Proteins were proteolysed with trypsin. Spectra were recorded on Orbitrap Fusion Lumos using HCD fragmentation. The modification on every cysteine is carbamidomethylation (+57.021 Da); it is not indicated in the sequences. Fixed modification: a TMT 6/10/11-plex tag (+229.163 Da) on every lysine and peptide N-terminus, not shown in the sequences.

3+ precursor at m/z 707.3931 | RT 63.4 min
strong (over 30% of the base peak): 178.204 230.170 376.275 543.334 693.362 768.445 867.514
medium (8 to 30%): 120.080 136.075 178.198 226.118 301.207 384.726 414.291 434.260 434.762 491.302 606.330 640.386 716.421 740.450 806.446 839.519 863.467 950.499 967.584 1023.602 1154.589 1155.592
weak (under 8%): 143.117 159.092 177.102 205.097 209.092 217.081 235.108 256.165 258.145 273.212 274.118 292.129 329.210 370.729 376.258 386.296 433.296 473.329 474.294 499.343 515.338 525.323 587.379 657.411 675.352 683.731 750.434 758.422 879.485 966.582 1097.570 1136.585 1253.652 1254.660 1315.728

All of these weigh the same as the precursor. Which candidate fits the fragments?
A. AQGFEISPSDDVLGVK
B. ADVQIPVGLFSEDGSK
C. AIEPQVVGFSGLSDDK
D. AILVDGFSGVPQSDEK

Chosen: C (AIEPQVVGFSGLSDDK). b and y ions that find a matching peak: 2 for A, 2 for B, 18 for C and 3 for D.

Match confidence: very high
Peak identities: y1 at 376.275 | y2 at 491.302 | y3 at 606.330 | y4 at 693.362 | y5 at 806.446 | y6 at 863.467 | y7 at 950.499 | y8 at 1097.570 | y9 at 1154.589 | y10 at 1253.652 | b1 at 301.207 | b2 at 414.291 | b3 at 543.334 | b4 at 640.386 | b5 at 768.445 | b6 at 867.514 | b7 at 966.582 | b8 at 1023.602 | y4-H2O at 675.352 | y9-H2O at 1136.585 | b3-H2O at 525.323 | b5-H2O at 750.434 | a1 at 273.212 | a2 at 386.296 | a3 at 515.338 | a5 at 740.450 | a6 at 839.519 | GF-CO internal at 177.102 | GF internal at 205.097 | PQ internal at 226.118 | FS internal at 235.108 | VVG internal at 256.165 | SGL internal at 258.145 | GFS-H2O internal at 274.118 | GFS internal at 292.129 | immonium F at 120.080 | tag ion at 230.170 | b7 iso1 at 967.584 | y9 iso1 at 1155.592 | y10 iso1 at 1254.660